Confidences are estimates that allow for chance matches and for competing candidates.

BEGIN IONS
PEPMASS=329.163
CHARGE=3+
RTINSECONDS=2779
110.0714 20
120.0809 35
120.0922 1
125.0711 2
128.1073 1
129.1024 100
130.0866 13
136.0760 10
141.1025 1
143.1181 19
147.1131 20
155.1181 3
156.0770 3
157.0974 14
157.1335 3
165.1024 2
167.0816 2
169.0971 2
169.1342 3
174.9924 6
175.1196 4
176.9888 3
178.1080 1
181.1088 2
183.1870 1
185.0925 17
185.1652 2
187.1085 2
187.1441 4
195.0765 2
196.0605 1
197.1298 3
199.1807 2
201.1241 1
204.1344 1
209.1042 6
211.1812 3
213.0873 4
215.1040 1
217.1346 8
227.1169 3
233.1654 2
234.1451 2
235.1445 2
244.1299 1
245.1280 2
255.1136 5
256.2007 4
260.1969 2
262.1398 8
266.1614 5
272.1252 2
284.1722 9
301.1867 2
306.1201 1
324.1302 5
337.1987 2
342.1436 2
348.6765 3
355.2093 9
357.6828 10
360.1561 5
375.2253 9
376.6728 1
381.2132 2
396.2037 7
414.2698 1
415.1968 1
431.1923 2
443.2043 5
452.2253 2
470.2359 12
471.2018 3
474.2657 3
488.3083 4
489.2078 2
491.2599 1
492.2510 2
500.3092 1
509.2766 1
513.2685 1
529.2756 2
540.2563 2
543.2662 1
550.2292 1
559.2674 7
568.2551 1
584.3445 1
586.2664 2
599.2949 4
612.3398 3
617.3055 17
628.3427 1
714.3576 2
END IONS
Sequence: GVDPFDAHK
Assignment confidence: near certain, 99%
PTMs: none
Elemental formula: C44H64N12O14
Calculated mass: 984.4665 Da
Matched intensity: 66%
Protein: Myofilin variant A (778476, A0A8R2C704)
Measured neutral mass: 984.467 Da
Residues whose order the peaks leave open: G1-V2
Fragment assignments: y1+ at 147.1131 | y2+ at 284.1722 | y3+ at 355.2093 | y3++ at 178.1080 | y4+ at 470.2359 | y5+ at 617.3055 | y6+ at 714.3576 | y6++ at 357.6828 | y7++ at 415.1968 | b2+ at 157.0974 | b3+ at 272.1252 | y1-NH3+ at 130.0866 | y2-H2O+ at 266.1614 | y3-H2O+ at 337.1987 | y4-H2O+ at 452.2253 | y5-H2O+ at 599.2949 | y6-H2O++ at 348.6765 | a2+ at 129.1024 | a3+ at 244.1299 | int. AH-CO at 181.1088 | int. DP-CO at 185.0925 | int. VD-CO at 187.1085 | int. AH at 209.1042 | int. DP at 213.0873 | int. VD at 215.1040 | int. PF-CO at 217.1346 | int. PF at 245.1280 | int. DAH at 324.1302 | int. DPF at 360.1561 | int. PFDA at 431.1923 | int. FDAH at 471.2018 | int. PFDAH at 568.2551 | imm H at 110.0714 | imm F at 120.0809

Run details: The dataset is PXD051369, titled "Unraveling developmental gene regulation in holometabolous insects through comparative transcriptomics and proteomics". The sample under study is from Bombyx mori. The sample: material: whole animal; time: egg, freshly laid (white); stage: egg. The protease here was trypsin. Mass spectrometer Orbitrap Exploris 480, fragmentation HCD.